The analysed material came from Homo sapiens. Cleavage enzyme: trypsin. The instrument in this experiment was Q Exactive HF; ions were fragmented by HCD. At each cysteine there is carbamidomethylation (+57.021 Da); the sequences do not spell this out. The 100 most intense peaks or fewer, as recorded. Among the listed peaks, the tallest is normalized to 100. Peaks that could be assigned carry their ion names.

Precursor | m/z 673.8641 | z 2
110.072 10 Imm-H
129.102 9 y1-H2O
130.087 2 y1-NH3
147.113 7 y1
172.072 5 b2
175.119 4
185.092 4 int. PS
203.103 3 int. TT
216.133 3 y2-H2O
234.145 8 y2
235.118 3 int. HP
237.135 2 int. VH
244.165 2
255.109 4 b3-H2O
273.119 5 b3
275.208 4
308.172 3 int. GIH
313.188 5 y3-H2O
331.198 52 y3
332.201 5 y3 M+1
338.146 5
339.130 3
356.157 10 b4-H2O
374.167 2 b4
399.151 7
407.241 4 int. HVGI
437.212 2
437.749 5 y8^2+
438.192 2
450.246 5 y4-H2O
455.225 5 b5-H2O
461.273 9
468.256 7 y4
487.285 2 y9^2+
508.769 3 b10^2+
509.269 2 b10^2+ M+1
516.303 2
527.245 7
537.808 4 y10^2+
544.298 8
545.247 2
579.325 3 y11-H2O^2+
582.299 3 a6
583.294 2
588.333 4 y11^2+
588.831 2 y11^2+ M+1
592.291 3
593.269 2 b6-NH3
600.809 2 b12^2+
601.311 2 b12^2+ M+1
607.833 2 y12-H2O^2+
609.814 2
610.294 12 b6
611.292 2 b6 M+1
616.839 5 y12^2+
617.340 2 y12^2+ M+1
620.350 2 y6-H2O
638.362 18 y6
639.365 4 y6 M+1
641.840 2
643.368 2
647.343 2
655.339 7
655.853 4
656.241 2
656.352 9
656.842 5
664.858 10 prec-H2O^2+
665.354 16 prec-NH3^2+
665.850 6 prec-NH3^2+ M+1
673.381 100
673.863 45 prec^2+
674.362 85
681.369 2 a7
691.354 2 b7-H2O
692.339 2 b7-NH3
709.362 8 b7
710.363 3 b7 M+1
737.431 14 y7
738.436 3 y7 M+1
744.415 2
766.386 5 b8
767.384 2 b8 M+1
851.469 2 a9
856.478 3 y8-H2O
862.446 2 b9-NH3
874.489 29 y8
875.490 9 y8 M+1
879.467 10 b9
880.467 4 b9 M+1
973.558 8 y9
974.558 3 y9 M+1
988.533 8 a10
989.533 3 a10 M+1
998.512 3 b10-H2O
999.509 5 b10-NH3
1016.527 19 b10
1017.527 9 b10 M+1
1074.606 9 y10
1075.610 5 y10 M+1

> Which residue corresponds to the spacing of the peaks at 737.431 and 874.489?
The gap comes to 137.058. The residue that fits is histidine (H), residue mass 137.059.

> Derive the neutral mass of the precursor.
First m/z − 1.00728, then × 2: 1345.714 Da.

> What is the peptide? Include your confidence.
NGTTVHVGIHPSK 0.99

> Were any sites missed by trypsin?
None present.

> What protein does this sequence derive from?
Ribosomal protein uL24-like (RPL26L1, Q9UNX3), residues 91 to 103; it is shared, with other genes numbering 1.